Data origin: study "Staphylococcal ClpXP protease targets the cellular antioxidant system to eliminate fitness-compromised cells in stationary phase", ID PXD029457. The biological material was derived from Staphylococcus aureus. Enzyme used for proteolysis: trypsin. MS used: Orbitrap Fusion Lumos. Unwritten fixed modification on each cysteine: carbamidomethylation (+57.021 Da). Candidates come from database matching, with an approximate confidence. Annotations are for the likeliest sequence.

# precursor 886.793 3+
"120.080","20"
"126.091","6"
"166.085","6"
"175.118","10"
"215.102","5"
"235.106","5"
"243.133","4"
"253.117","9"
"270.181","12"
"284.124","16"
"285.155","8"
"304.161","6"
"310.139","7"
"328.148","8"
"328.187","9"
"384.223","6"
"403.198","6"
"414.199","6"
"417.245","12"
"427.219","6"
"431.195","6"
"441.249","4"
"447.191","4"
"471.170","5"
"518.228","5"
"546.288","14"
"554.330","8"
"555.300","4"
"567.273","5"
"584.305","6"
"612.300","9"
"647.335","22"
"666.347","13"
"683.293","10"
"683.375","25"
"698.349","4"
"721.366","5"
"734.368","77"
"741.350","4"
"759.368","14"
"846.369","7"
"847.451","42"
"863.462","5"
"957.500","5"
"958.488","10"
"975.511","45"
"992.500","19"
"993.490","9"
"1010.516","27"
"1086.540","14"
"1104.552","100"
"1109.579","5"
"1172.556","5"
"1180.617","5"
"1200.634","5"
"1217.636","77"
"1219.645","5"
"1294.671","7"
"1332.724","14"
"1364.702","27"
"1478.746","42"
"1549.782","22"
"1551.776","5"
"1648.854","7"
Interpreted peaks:
ion	m/z
y1 +R	175.118
y2 +E	304.161
y3 +I	417.245
y4 +E	546.288
y5 +T	647.335
y6 +S	734.368
y7 +L	847.451
y8 +Q	975.511
y9 +E	1104.552
y10 +L	1217.636
y11 +F	1364.702
y12 +N	1478.746
y13 +A	1549.782
y14 +V	1648.854
b2 +VK(+42.01)	270.181
b3 +N	384.223
b4 +G	441.249
b5 +L	554.330
b6 +E	683.375
b9 +PTE	1010.516
b10 +V	1109.579
b10^2	555.300
b11 +A	1180.617
b12 +N	1294.671
b13^2 +F	721.366
y8-H2O	957.500
y8-NH3	958.488
y9-H2O	1086.540
b6-NH3	666.347
b8-H2O	863.462
b9-H2O	992.500
b9-NH3	993.490
int LE	243.133
int K(+42.01)N	285.155
int EPT-H2O	310.139
int EPT	328.148
int NGLE	414.199
int PTEV	427.219
int PTEVAN	612.300
F immonium	120.080
K(ac)-NH3 immonium	126.091
Call: VK(+42.01)NGLEPTEVANFLEQLSTEIER [0.75] or (+42.01)-VKNGLEPTEVANFLEQLSTEIER [0.15]
The doubt is over which residue is modified.
Neutral mass: 2657.357 Da